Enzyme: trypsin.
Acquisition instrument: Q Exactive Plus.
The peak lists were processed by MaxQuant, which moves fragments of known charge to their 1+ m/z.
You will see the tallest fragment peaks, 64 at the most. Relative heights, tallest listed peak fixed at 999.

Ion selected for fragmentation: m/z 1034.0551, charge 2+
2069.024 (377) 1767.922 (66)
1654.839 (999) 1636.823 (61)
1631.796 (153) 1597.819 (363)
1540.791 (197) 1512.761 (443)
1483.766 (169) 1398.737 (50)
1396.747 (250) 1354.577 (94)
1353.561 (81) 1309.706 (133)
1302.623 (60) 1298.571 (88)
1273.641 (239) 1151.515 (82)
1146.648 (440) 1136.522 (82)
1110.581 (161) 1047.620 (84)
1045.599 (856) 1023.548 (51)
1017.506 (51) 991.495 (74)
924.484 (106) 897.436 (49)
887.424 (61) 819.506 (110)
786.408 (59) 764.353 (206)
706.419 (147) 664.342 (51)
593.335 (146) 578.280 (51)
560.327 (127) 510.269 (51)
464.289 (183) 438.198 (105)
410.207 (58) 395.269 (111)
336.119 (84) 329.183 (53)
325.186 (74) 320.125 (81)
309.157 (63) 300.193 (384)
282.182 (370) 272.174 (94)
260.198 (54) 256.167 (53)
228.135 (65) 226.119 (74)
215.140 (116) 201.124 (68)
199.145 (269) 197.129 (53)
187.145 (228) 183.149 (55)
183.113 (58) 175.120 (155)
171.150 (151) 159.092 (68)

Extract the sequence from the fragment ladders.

The precursor, m/z 1034.0551 with charge state 2+, has neutral mass 2066.096 Da.

y series, C-terminal end first, starting from the mass of water plus a proton (19.018):
y2 260.198: +241.180 = a gap that fits K + L/I (order open)
y4 464.289: +204.091 = a gap that fits F + G (order open)
y5 593.335: +129.046 = E
y6 706.419: +113.084 = L/I
y7 819.506: +113.087 = L/I
y9 1045.599: +226.093 = a gap that fits E + P (order open)
y10 1146.648: +101.049 = T
y11 1309.706: +163.058 = Y
y12 1396.747: +87.041 = S
y13 1483.766: +87.019 = S
y14 1540.791: +57.025 = G
y15 1597.819: +57.028 = G
y16 1654.839: +57.020 = G
y17 1767.922: +113.083 = L/I
Intact peptide (MH+) less the final y ion: 299.18 = a gap that fits L/I + W (order open)

From a start of one proton (1.007), the b ions read from the N-terminal end:
b2 199.145: +198.138 = maybe V + V
b3 300.193: +101.048 = T

From these steps alone: [198.138]TLGGGSSYT[226.093]LLE[204.091][241.180]. Each L may be isoleucine.

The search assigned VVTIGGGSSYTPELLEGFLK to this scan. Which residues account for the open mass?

VV accounts for the 198.138 gap (calc. 198.137).
PE accounts for the 226.093 gap (calc. 226.095).
GF accounts for the 204.091 gap (calc. 204.090).
LK accounts for the 241.180 gap (calc. 241.179).
Total: 2066.094 Da calculated, 2066.096 Da from the precursor.

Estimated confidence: secure, 99%
Labelled peaks: [(260.198, "y2+"), (464.289, "y4+"), (593.335, "y5+"), (706.419, "y6+"), (819.506, "y7+"), (1045.599, "y9+"), (1146.648, "y10+"), (1309.706, "y11+"), (1396.747, "y12+"), (1483.766, "y13+"), (1540.791, "y14+"), (1597.819, "y15+"), (1654.839, "y16+"), (1767.922, "y17+"), (199.145, "b2+"), (300.193, "b3+"), (1636.823, "y16-H2O+"), (282.182, "b3-H2O+"), (395.269, "b4-H2O+"), (171.150, "a2+"), (183.113, "int(VT-H2O)"), (187.145, "int(TI-CO)"), (197.129, "int(TI-H2O)"), (201.124, "int(VT)"), (215.140, "int(TI)"), (228.135, "int(IGG)"), (329.183, "int(TIGG)")]